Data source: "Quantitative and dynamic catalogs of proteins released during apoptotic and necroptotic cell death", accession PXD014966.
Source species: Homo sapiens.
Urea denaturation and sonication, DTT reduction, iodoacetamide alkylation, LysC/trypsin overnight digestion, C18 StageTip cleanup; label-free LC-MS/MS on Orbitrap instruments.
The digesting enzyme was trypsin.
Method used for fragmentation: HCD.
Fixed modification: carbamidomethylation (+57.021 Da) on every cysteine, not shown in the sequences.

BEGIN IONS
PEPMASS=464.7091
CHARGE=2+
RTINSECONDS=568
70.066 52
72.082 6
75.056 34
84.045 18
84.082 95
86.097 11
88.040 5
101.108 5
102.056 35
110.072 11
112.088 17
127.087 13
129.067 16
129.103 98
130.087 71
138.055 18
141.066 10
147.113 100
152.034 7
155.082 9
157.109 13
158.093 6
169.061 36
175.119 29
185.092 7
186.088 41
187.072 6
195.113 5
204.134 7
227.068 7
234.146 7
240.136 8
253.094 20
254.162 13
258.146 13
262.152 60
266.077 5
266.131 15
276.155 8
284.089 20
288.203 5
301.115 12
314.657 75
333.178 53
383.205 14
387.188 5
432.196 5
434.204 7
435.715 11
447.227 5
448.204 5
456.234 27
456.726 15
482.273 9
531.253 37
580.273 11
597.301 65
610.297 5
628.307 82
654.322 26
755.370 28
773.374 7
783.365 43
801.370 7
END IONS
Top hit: GQDPPSGDR
ID confidence: 0.99
Modifications: none
Molecular formula: C36H57N13O16
Error: -1.0 ppm
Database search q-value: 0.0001
Organism: Homo sapiens
Measured neutral mass: 927.404 Da
Order taken from the database: G1-Q2, S6-D8
Explained peaks: P immonium 70.066; Q-NH3 immonium 84.045; D immonium 88.040; R-NH3 immonium 112.088; y1-H2O 157.109; a2 158.093; b2-NH3 169.061; y1 175.119; b2 186.088; y5 2+ 266.131; b3-NH3 284.089; b3 301.115; y6 2+ 314.657; y4 434.204; y5 531.253; y6-H2O 610.297; y6 628.307